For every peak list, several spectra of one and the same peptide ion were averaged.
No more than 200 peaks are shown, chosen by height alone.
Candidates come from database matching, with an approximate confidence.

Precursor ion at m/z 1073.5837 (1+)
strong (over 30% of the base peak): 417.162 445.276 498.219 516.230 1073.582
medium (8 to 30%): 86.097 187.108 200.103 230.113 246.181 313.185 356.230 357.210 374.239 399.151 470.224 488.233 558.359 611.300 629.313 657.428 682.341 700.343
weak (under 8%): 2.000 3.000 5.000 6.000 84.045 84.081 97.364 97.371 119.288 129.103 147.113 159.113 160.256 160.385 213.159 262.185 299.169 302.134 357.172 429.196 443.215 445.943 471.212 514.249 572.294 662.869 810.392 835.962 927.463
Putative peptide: SVDDVIAQVK
Assignment confidence: high
Mods: none; Elemental formula: C46H80N12O17; Calculated mass: 1072.5764 Da; Explained intensity: 83%; Bond coverage: 8 of 9; Protein: Agmatinase (speB, P60651); Protein positions: 208-217; Protein's organism: Escherichia coli; Residues the ladder does not order: S1-V2
Annotation:
84.045 → immonium Q-17
84.081 → immonium K-17
86.097 → immonium L/I
129.103 → y1-18
147.113 → y1
159.113 → a2
187.108 → b2
200.103 → int. AQ
213.159 → int. VI
246.181 → y2
299.169 → int. AQV
302.134 → b3
313.185 → int. IAQ
356.230 → y3-18
374.239 → y3
417.162 → b4
429.196 → int. VDDV
443.215 → int. DDVI
445.276 → y4
488.233 → a5
498.219 → b5-18
516.230 → b5
558.359 → y5
611.300 → b6-18
629.313 → b6
657.428 → y6
682.341 → b7-18
700.343 → b7
810.392 → b8-18
1073.582 → parent

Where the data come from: This sample is of Escherichia coli origin. Acquired with HCD fragmentation.